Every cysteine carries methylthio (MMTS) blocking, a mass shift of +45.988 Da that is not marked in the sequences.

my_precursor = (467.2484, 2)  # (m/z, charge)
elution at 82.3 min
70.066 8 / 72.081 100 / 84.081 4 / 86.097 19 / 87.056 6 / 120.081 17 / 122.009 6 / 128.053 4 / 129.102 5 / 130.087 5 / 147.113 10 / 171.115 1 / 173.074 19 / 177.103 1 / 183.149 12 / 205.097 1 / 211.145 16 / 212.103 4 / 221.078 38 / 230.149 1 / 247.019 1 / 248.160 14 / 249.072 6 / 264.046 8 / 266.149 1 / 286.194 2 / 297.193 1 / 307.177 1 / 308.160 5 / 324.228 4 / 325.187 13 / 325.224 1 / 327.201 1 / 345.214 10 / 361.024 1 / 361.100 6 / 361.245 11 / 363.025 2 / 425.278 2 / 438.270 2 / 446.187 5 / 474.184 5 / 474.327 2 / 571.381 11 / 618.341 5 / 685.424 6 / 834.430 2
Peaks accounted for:
  147.113 y1
  248.160 y2
  361.245 y3
  474.327 y4
  571.381 y5
  286.194 y5^2
  685.424 y6
  834.430 y7
  249.072 b2
  129.102 y1-H2O
  130.087 y1-NH3
  230.149 y2-H2O
  221.078 a2
  183.149 internal PI-CO
  211.145 internal PI
  212.103 internal NP
  264.046 internal CN
  324.228 internal PII
  325.187 internal NPI
  361.100 internal CNP
  425.278 internal PIIT
  438.270 internal NPII
  474.184 internal CNPI
  70.066 imm. P
  72.081 imm. V
  84.081 imm. K-NH3
  86.097 imm. L/I
  87.056 imm. N
Best match: VCNPIITK (confidence 99%)
Elemental formula: C40H72N10O11S2
Calculated mass: 932.4823 Da
Explained intensity: 79%
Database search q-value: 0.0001
Source protein: Heat shock cognate 71 kDa protein (HSPA8, P11142)
Organism: Homo sapiens
Observed mass: 932.482 Da
Order not shown by the fragments: none

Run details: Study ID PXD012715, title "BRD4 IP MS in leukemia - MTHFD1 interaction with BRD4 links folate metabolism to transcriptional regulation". Sampled organism(s): Homo sapiens. Experimental condition: material: nuclear extract of leukemia cells; treatment: anti-BRD4 pull-down; extract: BRD4 immunopurification, on-bead digest. Proteins were digested with trypsin. Spectra were recorded on Q Exactive using HCD fragmentation.